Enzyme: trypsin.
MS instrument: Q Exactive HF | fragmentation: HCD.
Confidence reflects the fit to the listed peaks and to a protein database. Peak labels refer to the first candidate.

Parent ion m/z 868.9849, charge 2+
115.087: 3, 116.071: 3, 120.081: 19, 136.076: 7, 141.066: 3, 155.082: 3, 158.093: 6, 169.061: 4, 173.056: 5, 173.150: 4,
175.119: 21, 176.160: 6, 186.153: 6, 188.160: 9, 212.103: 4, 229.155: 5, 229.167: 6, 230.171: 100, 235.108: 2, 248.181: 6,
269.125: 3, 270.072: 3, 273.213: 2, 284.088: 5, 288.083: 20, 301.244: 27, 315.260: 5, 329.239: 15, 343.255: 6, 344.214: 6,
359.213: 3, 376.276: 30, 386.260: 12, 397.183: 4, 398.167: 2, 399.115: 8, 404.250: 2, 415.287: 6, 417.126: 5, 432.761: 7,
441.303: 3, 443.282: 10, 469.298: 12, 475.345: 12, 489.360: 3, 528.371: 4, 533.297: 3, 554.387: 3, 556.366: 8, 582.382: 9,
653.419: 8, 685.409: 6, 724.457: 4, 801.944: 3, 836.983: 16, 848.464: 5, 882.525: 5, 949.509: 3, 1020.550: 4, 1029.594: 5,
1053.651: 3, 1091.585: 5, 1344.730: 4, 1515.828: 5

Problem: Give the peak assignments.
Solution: 120.081 -> imm. F; 158.093 -> y1-NH3; 175.119 -> y1; 230.171 -> intact tag; 301.244 -> a1; 329.239 -> b1; 386.260 -> b2; 469.298 -> b3-CH4SO; 533.297 -> b3; 582.382 -> b4-CH4SO; 653.419 -> b5-CH4SO; 724.457 -> b6-CH4SO; 836.983 -> precursor-CH4SO 2+; 848.464 -> y7; 882.525 -> b8-CH4SO; 949.509 -> y8; 1020.550 -> y9; 1029.594 -> b9-CH4SO; 1091.585 -> y10; 1344.730 -> y13-CH4SO

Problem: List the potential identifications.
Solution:
#1 [TMT6plex]-VGM[Oxidation]LAATGFLVQER - 99%
Probably mixed in: [TMT6plex]-GGVLEPPGIAEIK[TMT6plex]/2 at m/z 869.53, with 344.214 -> b2; 376.276 -> y1; 443.282 -> b3; 489.360 -> y2; 556.366 -> b4; 685.409 -> b5; 1053.651 -> y8